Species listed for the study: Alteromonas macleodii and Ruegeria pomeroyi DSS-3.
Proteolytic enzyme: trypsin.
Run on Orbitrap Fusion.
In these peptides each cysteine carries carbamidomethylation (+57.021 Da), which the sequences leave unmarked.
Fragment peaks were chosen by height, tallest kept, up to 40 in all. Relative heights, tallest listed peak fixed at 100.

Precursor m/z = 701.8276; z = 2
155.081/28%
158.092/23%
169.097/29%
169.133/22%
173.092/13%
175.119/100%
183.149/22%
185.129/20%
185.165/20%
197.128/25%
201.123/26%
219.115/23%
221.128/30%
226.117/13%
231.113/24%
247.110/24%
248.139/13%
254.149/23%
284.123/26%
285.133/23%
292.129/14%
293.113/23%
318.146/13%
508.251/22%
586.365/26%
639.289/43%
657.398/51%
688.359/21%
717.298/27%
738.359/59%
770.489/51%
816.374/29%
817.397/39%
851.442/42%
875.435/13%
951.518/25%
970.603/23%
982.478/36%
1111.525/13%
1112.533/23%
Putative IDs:
* GAYEMIVMGFER (99%)
Calculated monoisotopic mass: 1401.6421 Da
Precursor mass error: -1.0 ppm
Intensity explained: 31%
Bond coverage: 7 of 11
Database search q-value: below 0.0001
Order not fixed by the main ion series: G1-Y3, G9-E11
Marked peaks:
* 175.119 = y1
* 738.359 = y6
* 639.289 = y5
* 851.442 = y7
* 982.478 = y8
* 158.092 = y1-17
* 508.251 = y4
* 292.129 = b3
* 1111.525 = y9